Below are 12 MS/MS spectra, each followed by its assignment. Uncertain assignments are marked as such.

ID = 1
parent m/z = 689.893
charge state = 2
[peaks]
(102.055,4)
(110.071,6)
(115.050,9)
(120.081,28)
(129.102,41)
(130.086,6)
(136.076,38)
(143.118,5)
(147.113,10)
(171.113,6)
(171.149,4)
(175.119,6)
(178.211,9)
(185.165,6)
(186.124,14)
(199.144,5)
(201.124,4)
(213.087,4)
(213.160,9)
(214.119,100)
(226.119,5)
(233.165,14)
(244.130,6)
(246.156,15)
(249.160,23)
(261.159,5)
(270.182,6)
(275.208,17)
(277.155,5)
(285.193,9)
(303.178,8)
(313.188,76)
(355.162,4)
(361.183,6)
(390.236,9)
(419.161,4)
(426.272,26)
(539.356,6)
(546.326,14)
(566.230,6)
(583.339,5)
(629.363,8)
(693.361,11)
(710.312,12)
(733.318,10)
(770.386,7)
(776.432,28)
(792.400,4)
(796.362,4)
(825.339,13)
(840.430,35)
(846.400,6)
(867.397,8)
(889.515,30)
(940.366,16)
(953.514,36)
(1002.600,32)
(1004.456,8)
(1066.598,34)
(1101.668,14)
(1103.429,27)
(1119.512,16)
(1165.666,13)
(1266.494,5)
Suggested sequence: [+42.0106]-AVVLLFM[+15.9949]GVDKK at M+1 (confidence 0.99)
Backbone bonds with an ion: 9 of 11
Fragment ions:
y1-H2O	129.102
y8	953.514
y7	840.430
y9	1066.598
y9-CH4SO	1002.600
y8-CH4SO	889.515
imm. F	120.081
y7-CH4SO	776.432
y2	275.208
y5	546.326
y10-CH4SO	1101.668
y10	1165.666
y6	693.361
y1	147.113
y3	390.236
y6-CH4SO	629.363
y1-NH3	130.086
y10^2	583.339
int(M[+15.9949]GVD)	419.161

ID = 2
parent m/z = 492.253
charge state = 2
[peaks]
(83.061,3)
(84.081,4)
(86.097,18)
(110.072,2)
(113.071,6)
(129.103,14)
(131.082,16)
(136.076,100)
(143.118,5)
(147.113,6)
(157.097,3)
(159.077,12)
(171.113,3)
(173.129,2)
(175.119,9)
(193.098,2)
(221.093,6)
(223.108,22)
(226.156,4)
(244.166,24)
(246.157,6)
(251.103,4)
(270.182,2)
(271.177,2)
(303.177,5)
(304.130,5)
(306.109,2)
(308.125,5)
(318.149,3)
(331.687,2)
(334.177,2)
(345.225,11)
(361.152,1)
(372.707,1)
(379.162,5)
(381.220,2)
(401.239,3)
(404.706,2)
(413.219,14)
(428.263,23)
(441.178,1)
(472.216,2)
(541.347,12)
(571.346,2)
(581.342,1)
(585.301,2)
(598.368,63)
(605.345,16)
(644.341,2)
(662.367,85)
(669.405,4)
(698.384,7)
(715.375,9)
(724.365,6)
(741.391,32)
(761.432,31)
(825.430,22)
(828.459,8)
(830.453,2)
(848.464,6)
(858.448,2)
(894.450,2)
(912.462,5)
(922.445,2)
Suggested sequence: ASYGIM[+15.9949]VAR (confidence 0.99)
Backbone bonds with an ion: 7 of 8
Fragment ions:
imm. Y	136.076
y6	662.367
y6-CH4SO	598.368
y7-CH4SO	761.432
y4-CH4SO	428.263
y7	825.430
int(SY-CO)	223.108
imm. L/I	86.097
a2	131.082
y5	605.345
y7^2	413.219
b2	159.077
y5-CH4SO	541.347
y3	345.225
y1	175.119
y2	246.157
y8-CH4SO	848.464
int(YG)	221.093
y5^2	303.177
b3-H2O	304.130
b4	379.162
int(SYG)	308.125
y8	912.462
int(GI-CO)	143.118
int(SY)	251.103
int(GIM[+15.9949])	318.149
int(GI)	171.113
y8-H2O	894.450
int(YG-CO)	193.098
y6^2	331.687
y5-CH4SO^2	271.177
y7-CH4SO^2	381.220
y7-NH3^2	404.706
int(YGI)	334.177
b4-H2O	361.152

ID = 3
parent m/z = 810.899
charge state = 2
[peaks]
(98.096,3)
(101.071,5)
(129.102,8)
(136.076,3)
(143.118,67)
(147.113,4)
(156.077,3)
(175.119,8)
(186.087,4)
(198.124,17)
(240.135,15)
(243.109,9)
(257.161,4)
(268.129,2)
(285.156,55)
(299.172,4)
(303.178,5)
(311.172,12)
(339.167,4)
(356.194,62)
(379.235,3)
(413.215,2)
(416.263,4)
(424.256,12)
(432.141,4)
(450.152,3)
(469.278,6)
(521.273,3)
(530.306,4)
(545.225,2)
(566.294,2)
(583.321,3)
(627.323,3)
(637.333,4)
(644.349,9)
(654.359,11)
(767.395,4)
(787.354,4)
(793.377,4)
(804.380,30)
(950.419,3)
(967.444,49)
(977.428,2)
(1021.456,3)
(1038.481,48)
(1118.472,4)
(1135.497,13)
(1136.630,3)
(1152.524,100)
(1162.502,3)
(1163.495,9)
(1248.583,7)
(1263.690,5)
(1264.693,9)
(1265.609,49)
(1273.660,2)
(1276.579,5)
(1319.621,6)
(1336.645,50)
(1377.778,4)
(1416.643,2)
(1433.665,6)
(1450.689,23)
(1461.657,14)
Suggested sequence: unassigned

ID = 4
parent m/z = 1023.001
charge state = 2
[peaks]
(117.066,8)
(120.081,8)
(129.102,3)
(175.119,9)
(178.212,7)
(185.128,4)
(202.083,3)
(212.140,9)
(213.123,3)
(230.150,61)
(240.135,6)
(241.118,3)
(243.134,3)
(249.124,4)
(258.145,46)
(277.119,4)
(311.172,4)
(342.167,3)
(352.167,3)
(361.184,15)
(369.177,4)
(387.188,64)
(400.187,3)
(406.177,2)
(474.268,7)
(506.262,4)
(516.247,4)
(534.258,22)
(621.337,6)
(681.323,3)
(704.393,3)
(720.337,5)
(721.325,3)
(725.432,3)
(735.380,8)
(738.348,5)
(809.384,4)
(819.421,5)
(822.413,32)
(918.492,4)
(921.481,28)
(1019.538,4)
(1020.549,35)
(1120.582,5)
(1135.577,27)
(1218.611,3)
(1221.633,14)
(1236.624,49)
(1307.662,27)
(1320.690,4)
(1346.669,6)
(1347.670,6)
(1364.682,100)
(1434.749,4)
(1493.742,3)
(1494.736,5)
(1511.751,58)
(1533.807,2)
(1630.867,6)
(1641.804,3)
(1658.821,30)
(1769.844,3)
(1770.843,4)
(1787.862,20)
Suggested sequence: no confident match

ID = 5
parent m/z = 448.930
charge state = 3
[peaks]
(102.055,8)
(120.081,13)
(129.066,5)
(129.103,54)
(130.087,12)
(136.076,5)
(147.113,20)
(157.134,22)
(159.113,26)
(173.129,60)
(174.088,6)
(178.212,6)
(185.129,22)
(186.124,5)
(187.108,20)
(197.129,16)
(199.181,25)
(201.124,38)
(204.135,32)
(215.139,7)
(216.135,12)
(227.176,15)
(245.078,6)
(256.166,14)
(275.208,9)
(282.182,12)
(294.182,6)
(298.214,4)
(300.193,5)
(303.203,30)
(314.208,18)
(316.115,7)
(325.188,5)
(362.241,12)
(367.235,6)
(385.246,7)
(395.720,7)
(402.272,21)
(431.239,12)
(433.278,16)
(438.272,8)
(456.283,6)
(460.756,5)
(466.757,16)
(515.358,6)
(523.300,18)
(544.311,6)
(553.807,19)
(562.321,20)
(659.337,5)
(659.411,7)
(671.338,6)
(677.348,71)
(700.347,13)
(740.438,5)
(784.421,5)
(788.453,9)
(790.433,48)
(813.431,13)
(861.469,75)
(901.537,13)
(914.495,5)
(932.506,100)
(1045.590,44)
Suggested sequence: no peptide assigned

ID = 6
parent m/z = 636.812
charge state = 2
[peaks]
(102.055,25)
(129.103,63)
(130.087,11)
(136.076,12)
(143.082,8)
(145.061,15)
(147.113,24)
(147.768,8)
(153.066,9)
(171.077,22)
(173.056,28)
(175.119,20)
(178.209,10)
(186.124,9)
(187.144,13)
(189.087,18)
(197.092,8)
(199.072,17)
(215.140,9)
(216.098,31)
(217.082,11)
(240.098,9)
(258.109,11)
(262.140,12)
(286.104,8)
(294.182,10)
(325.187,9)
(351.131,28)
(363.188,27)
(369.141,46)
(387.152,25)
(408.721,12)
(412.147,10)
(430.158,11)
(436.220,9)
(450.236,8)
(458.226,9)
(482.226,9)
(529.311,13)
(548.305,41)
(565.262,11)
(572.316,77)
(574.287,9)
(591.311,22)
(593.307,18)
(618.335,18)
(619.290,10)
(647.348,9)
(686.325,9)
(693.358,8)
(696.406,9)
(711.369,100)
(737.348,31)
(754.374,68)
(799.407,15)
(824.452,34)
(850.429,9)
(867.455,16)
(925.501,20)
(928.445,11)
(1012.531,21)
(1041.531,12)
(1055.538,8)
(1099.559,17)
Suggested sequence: [+42.0106]-ESSTIYGKTDK at M+2 (confidence 0.99)
Backbone bonds with an ion: 9 of 10
Fragment ions:
y6	711.369
y1-H2O	129.103
y5	548.305
y7	824.452
y3	363.188
imm. E	102.055
y1	147.113
y9	1012.531
y8	925.501
y10	1099.559
y2	262.140
imm. Y	136.076
y1-NH3	130.087
int(YGKT)	450.236
y6-H2O	693.358

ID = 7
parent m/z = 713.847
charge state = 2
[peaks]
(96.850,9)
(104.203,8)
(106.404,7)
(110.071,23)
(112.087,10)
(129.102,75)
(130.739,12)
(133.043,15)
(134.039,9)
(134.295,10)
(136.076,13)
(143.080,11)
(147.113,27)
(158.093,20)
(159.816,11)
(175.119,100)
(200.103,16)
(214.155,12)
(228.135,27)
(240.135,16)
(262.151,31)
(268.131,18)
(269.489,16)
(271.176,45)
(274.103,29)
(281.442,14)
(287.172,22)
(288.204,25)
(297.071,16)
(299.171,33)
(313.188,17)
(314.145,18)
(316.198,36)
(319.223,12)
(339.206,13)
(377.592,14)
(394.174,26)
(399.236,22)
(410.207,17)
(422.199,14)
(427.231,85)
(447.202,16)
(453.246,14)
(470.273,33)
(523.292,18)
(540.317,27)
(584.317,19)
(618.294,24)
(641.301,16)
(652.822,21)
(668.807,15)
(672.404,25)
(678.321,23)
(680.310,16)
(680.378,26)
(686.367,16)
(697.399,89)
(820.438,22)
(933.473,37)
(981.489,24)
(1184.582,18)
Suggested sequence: no peptide assigned

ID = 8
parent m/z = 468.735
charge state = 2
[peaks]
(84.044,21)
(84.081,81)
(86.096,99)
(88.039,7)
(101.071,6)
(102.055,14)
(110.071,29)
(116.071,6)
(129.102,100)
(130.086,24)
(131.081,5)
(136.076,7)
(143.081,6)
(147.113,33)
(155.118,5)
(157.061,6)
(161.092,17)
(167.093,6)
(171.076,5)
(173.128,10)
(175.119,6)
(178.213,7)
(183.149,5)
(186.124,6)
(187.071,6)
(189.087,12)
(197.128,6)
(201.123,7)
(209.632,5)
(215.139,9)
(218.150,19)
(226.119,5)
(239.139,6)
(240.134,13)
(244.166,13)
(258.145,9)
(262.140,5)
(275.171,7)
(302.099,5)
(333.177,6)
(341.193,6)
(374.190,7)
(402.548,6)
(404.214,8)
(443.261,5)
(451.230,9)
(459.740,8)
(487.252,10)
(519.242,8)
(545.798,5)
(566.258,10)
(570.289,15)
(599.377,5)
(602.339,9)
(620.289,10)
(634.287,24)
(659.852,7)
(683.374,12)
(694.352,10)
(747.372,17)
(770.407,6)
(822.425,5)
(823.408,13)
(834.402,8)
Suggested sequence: TSLM[+15.9949]ENPK at M+1 (confidence 0.90)
Backbone bonds with an ion: 6 of 7
Fragment ions:
y1-H2O	129.102
imm. L/I	86.096
imm. K-NH3	84.081
y1	147.113
y5	634.287
y1-NH3	130.086
imm. E-H2O	84.044
y6	747.372
a2	161.092
y5-CH4SO	570.289
imm. E	102.055
y2	244.166
b2	189.087
y6-CH4SO	683.374
y4	487.252
y7	834.402
y6^2	374.190
y7-CH4SO	770.407
b2-H2O	171.076

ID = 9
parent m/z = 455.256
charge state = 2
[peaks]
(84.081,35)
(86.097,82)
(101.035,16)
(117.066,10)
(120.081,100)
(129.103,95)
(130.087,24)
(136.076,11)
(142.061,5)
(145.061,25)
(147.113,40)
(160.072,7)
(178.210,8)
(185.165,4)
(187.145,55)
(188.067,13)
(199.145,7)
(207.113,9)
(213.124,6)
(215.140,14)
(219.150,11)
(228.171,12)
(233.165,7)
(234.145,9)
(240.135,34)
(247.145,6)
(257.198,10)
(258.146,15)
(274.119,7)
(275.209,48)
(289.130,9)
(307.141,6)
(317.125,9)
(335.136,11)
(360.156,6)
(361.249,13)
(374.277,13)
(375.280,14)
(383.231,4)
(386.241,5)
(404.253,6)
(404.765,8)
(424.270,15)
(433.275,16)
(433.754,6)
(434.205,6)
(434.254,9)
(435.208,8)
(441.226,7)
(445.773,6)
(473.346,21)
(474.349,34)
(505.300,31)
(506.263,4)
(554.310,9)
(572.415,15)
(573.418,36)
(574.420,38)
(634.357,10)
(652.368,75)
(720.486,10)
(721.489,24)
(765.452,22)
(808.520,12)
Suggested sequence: [+42.0106]-TLFTEKK at M+1 (confidence 0.90)
Backbone bonds with an ion: 6 of 6
Fragment ions:
imm. F	120.081
y1-H2O	129.103
imm. L/I	86.097
y5	652.368
y2	275.209
y1	147.113
imm. K-NH3	84.081
y4	505.300
y1-NH3	130.087
y6	765.452
y2-H2O	257.198
y5-H2O	634.357
y3	404.253
y3-H2O	386.241
int(FTEK)	506.263
y6^2	383.231

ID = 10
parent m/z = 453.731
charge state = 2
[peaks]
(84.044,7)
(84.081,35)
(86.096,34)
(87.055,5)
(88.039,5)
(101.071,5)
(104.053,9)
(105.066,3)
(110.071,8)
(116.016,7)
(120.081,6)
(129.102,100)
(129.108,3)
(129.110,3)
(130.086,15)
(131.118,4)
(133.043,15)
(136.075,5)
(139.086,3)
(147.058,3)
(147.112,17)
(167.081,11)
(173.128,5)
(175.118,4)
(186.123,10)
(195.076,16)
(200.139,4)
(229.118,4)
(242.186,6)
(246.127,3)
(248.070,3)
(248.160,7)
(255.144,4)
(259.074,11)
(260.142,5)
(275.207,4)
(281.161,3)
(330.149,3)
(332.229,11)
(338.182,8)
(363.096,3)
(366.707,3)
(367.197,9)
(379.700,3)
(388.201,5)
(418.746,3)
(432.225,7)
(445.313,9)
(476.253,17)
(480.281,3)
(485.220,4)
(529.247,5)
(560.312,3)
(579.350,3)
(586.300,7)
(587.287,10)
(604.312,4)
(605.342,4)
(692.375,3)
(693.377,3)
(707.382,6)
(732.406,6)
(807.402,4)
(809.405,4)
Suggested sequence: [+42.0106]-MKQPMTK at M+1 (confidence 0.90)
Backbone bonds with an ion: 5 of 6
Fragment ions:
y1-H2O	129.102
imm. K-NH3	84.081
y4	476.253
y1	147.112
y1-NH3	130.086
y5-NH3	587.287
imm. M	104.053
y2	248.160
y5-H2O	586.300
imm. Q-NH3	84.044
y6	732.406
imm. Q	101.071
y5	604.312
y6^2	366.707

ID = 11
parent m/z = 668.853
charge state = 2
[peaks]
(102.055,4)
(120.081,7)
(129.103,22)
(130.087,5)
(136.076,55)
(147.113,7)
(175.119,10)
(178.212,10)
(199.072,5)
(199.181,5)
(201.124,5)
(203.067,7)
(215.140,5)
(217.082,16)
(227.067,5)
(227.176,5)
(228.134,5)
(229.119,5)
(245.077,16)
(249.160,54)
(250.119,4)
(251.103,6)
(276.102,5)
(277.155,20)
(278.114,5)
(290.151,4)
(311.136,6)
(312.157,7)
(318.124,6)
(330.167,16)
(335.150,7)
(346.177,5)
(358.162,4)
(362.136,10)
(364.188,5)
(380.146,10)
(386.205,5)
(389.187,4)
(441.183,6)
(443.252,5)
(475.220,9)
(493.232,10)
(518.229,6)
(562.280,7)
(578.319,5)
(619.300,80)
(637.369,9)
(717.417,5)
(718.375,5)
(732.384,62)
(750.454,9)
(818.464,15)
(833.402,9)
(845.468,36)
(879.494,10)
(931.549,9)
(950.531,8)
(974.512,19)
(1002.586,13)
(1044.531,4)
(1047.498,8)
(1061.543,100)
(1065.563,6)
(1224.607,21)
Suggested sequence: KN[+0.9840]LFLDEISEK (confidence 0.98)
Backbone bonds with an ion: 5 of 10
Fragment ions:
b9	1061.543
b6	732.384
y1-H2O	129.103
b8	974.512
int(EIS)	330.167
y7	833.402
imm. F	120.081
int(EIS-H2O)	312.157
y1	147.113
y1-NH3	130.087
b9-NH3	1044.531
int(LDE)	358.162
imm. E	102.055

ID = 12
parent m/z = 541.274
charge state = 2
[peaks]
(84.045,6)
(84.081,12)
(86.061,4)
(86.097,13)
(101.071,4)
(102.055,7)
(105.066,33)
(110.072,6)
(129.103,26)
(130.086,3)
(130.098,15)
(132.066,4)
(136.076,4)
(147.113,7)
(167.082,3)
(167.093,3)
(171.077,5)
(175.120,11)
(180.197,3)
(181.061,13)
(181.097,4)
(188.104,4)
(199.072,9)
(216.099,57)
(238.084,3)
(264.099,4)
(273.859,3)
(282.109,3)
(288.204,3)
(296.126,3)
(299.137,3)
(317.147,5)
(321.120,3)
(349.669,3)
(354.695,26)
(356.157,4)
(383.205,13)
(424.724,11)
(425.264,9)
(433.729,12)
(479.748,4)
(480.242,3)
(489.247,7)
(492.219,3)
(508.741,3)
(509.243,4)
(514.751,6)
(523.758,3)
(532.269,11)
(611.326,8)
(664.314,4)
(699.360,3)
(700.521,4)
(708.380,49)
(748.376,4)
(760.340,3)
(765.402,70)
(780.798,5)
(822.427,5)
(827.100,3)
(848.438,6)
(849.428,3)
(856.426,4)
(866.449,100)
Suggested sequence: unassigned

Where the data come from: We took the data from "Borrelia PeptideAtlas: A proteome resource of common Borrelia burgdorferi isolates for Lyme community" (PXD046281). Sample origin: Borreliella burgdorferi.